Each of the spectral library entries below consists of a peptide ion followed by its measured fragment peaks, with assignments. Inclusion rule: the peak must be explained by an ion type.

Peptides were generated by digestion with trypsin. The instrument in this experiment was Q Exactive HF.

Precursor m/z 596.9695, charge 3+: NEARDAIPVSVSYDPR
136.076 139 <immonium Y>
158.093 25 <y1-NH3>
159.113 64 <int VS-CO>
169.097 19 <int VS-H2O>
169.133 160 <int PV-CO>
175.119 193 <y1>
187.108 46 <int VS>
197.128 67 <int PV>
216.097 30 <a2>
226.083 22 <b2-H2O>
244.092 29 <b2>
254.161 26 <y2-H2O>
255.143 88 <y2-NH3>
266.149 86 <int PVS-H2O>
272.171 999 <y2>
284.159 56 <int PVS>
315.128 27 <b3>
586.255 75 <b5>
629.298 60 <a6>
637.291 55 <y5>
657.295 204 <b6>
742.386 179 <a7>
770.378 362 <b7>
823.391 110 <y7>
1019.507 32 <y9>
1035.515 25 <b10-H2O>
Conf.: 99%

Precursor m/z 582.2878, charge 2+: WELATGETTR
158.092 138 <y1-NH3>
159.092 999 <immonium W>
175.119 846 <y1>
288.131 250 <a2>
316.128 592 <b2>
377.215 178 <y3>
563.274 252 <y5>
664.321 557 <y6>
735.362 901 <y7>
830.430 139 <y8-H2O>
848.445 924 <y8>
977.483 498 <y9>
Conf.: 99%